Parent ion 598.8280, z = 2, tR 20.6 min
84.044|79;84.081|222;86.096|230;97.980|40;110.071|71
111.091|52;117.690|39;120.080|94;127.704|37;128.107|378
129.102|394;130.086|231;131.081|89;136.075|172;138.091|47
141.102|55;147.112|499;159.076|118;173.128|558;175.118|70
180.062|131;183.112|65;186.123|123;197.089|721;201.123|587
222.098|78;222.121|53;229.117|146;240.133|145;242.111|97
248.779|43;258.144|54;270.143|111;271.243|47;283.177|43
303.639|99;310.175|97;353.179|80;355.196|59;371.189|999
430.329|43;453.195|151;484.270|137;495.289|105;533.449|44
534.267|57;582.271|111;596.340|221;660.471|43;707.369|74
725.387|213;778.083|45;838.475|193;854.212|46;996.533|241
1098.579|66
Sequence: VTGTLETK[+57.0215]YK 90%
PTMs: carbamidomethylation on K8
Share of listed intensity explained: 49%
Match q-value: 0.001
Stretches of unproven order: V1-T2, T4-L5
Assigned peaks: 147.112 y1, 310.175 y2, 495.289 y3, 596.340 y4, 725.387 y5, 996.533 y8, 201.123 b2, 258.144 b3, 129.102 y1-H2O, 130.086 y1-NH3, 707.369 y5-H2O, 183.112 b2-H2O, 240.133 b3-H2O, 173.128 a2, 131.081 TG-CO internal, 159.076 TG internal, 84.044 Imm-E-H2O, 84.081 Imm-K-NH3, 86.096 Imm-L/I, 136.075 Imm-Y

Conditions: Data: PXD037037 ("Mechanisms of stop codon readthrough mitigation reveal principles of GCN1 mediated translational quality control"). The study covers Caenorhabditis elegans and Homo sapiens. Enzymatic digestion was performed using trypsin. MS/MS on Q Exactive HF, fragmentation by HCD.